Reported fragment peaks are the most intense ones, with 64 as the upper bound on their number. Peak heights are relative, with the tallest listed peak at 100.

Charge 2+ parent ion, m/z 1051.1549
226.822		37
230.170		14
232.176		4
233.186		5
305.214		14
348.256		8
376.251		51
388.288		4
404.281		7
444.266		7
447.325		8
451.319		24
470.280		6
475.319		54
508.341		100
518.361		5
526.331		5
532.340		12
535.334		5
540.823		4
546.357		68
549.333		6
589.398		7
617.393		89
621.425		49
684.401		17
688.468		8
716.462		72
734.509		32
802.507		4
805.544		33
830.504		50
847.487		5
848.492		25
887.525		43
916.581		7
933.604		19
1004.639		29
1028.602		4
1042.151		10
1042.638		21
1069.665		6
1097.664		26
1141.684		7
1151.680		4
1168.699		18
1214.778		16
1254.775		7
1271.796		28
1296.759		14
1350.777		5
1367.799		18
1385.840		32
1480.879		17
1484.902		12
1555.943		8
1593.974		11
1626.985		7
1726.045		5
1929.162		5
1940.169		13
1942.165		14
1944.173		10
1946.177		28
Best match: [TMTpro]-AVAAVNGPIAQALIGK[TMTpro], probability 0.50 / [TMTpro]-AVAAVNGPIAQAILGK[TMTpro], probability 0.50
Mass alone cannot separate the I and L versions.
Precursor neutral mass: 2100.295 Da
Fragment matches (top candidate): whole tag (305.214), a1 (348.256), b1 (376.251), a2 (447.325), y1 (451.319), b2 (475.319), y2 (508.341), a3 (518.361), b3 (546.357), a4 (589.398), b4 (617.393), y3 (621.425), a5 (688.468), b5 (716.462), y4 (734.509), a6 (802.507), y5 (805.544), b6 (830.504), b7 (887.525), y6-NH3 (916.581), y6 (933.604), y7 (1004.639), p-H2O++ (1042.151), p-NH3++ (1042.638), a9 (1069.665), b9 (1097.664), b10-NH3 (1151.680), b10 (1168.699), y9 (1214.778), y10-NH3 (1254.775), y10 (1271.796), b11 (1296.759), b12-NH3 (1350.777), b12 (1367.799), y11 (1385.840), b13 (1480.879), y12 (1484.902), y13 (1555.943), b14 (1593.974), y14 (1626.985), y15 (1726.045)

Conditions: Protein digestion was performed with trypsin. Acquisition instrument: Orbitrap Fusion Lumos.